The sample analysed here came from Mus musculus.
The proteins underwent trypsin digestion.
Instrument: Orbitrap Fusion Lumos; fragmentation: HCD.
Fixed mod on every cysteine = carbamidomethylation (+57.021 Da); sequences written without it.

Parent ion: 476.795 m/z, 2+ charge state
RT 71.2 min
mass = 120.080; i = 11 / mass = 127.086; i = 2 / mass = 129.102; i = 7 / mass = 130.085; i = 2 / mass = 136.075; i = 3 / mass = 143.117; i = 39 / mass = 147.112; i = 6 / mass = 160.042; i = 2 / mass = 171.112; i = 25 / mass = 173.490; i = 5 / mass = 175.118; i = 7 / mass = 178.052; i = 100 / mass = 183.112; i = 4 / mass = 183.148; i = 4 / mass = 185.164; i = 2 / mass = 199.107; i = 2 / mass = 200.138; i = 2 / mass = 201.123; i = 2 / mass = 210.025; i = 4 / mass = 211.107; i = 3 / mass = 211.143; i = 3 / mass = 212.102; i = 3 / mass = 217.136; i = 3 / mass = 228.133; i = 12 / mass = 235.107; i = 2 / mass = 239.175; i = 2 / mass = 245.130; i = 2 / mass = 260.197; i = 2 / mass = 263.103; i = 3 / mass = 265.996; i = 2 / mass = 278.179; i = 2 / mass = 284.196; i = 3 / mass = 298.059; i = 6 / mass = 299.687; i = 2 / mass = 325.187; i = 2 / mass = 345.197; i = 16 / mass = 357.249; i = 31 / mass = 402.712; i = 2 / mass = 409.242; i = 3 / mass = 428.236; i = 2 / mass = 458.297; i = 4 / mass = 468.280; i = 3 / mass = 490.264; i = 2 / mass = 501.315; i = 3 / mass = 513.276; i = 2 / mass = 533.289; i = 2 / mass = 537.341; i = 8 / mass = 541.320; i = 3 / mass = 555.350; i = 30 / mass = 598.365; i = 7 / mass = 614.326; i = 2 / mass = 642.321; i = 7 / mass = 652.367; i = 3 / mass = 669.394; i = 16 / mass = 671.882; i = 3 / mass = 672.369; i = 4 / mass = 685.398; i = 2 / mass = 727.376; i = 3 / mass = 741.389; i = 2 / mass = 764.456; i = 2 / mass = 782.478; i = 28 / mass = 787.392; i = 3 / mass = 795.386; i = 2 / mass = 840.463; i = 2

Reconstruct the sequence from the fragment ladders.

Precursor m/z 476.795 at 2+ works out to 951.575 Da neutral mass.

Reading from the C-terminal end, the y series starts at water plus a proton (19.018):
y1 147.112: +128.094 = K
y2 260.197: +113.085 = L/I
y3 357.249: +97.052 = P
y4 458.297: +101.048 = T
y5 555.350: +97.053 = P
y6 669.394: +114.044 = N
y7 782.478: +113.084 = L/I
The whole peptide (MH+) lies 170.10 above the last y ion, matching a gap that could be A + V, or G + L/I

The b ladder begins at 1.007 (a proton) and is read from the N-terminus:
b2 171.112: +170.105 = a gap that could be A + V, or G + L/I
b3 284.196: +113.084 = L/I

From these steps alone: (170.105 Da)LNPTPLK. Each L may be isoleucine.

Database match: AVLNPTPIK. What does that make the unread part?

170.105 Da is AV, whose residues add up to 170.106.
Calculated mass 951.575 Da; observed 951.575 Da.

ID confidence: 99%
Fragment assignments: y1-H2O at 129.102 | y1-NH3 at 130.085 | a2 at 143.117 | y1 at 147.112 | b2 at 171.112 | int(PI-CO) at 183.148 | int(PT) at 199.107 | int(LN-CO) at 200.138 | int(PI) at 211.143 | int(NP) at 212.102 | int(LN) at 228.133 | y2 at 260.197 | y5²⁺ at 278.179 | b3 at 284.196 | int(LNP) at 325.187 | y3 at 357.249 | int(PTPI) at 409.242 | y4 at 458.297 | parent-NH3²⁺ at 468.280 | y5-H2O at 537.341 | y5 at 555.350 | y6-NH3 at 652.367 | y6 at 669.394 | y7 at 782.478